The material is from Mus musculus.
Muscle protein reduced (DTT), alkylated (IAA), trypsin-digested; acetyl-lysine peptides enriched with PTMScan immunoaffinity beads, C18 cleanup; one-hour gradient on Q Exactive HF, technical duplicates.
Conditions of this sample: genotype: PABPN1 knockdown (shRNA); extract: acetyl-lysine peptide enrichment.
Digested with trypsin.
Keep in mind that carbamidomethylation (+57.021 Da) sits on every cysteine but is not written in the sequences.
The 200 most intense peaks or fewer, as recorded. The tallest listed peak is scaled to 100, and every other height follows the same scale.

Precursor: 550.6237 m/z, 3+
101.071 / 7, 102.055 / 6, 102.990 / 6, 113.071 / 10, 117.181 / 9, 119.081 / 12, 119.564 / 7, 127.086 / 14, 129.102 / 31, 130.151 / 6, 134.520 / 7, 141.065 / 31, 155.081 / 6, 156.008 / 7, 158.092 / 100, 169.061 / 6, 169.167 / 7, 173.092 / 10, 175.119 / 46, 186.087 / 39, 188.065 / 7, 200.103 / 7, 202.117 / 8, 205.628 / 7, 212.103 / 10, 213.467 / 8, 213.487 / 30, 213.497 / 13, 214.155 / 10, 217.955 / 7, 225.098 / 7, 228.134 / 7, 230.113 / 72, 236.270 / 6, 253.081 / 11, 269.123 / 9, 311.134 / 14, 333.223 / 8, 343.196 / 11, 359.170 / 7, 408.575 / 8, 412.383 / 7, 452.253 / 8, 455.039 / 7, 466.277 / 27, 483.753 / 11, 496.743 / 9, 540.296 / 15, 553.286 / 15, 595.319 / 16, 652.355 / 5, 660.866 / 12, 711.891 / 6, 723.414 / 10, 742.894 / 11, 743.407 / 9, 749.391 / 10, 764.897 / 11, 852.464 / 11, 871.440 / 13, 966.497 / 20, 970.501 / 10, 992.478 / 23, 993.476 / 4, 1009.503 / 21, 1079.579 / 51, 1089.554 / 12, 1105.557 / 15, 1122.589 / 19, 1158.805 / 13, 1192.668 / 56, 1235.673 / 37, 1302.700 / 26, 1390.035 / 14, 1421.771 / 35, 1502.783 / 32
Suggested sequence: unassigned